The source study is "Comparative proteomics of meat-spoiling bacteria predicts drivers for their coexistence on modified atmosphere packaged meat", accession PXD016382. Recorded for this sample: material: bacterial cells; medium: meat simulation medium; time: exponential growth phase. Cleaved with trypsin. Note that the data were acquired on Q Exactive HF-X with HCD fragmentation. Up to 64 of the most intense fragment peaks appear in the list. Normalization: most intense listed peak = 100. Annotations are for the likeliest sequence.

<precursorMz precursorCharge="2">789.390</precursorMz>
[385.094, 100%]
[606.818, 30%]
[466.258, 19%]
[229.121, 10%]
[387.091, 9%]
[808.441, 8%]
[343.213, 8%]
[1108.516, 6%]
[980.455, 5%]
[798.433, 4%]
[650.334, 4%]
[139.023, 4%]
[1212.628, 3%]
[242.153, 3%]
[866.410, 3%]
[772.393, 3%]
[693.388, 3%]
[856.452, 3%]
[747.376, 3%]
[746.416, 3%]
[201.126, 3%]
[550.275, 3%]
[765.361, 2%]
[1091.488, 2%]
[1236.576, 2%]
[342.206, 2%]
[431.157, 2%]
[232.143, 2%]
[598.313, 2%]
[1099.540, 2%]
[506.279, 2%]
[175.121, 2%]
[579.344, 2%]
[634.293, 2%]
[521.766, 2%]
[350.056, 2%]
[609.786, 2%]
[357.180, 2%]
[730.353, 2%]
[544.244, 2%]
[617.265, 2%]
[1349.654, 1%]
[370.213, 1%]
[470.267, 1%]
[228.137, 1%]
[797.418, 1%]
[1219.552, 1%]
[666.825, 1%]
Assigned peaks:
y1 175.121
y3 343.213
y4 506.279
y6 650.334
y7 765.361
y8 866.410
y9 980.455
y10 1108.516
y11 1236.576
y12 1349.654
b2 229.121
b3 342.206
b4 470.267
y10-17 1091.488
y11-17 1219.552
y11-18(2+) 609.786
y12-17(2+) 666.825
a2 201.126
int. LQQ 370.213
Candidate peptides:
- VELQQNTDGSYPAR (prob. 0.99)
Modifications: none; Formula: C66H104N20O25; Share of listed intensity explained: 21%; Bond coverage: 10 of 13; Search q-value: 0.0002; Order not fixed by the main ion series: V1-E2, G9-S10, P12-A13